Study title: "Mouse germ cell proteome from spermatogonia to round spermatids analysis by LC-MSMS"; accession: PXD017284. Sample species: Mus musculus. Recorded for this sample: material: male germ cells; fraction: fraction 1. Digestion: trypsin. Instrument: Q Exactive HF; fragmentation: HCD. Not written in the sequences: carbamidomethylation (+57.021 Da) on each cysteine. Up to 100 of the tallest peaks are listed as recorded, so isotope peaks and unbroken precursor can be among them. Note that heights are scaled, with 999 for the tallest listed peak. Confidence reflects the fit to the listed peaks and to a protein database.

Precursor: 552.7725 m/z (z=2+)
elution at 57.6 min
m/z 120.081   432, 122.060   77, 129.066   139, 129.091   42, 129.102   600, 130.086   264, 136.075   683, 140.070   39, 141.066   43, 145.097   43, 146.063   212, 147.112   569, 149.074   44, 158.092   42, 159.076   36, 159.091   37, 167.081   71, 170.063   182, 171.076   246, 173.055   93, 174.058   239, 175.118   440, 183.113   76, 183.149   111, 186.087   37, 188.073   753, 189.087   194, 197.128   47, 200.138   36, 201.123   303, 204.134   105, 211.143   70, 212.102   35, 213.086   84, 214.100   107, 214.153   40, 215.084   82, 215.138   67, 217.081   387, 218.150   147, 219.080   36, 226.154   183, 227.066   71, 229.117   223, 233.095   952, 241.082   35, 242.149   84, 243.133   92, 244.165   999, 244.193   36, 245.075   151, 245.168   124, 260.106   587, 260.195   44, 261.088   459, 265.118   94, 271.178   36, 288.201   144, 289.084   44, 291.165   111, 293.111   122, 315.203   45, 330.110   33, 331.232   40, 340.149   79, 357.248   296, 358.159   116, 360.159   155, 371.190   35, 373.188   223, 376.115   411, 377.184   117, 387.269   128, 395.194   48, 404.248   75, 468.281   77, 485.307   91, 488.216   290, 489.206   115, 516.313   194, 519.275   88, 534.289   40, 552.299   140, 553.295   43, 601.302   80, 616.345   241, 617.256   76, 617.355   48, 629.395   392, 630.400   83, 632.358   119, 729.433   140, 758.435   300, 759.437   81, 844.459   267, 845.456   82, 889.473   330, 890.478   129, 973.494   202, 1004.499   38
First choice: MEDIMQLPK (confident)
Modifications: none
Intensity explained: 40%
Backbone bonds with an ion: 8 of 8
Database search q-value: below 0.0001
Protein match: Replication protein A 14 kDa subunit (Rpa3, Q9CQ71)
Species: Mus musculus
Observed mass: 1103.530 Da
Order not fixed by the main ion series: none
Interpreted peaks: 147.112 y1 | 244.165 y2 | 357.248 y3 | 485.307 y4 | 616.345 y5 | 729.433 y6 | 844.459 y7 | 973.494 y8 | 261.088 b2 | 376.115 b3 | 489.206 b4 | 129.102 y1-H2O | 130.086 y1-NH3 | 226.154 y2-H2O | 468.281 y4-NH3 | 233.095 a2 | 340.149 int EDI-H2O | 358.159 int EDI | 360.159 int DIM | 373.188 int IMQ | 488.216 int DIMQ | 245.168 y2 M+1 | 845.456 y7 M+1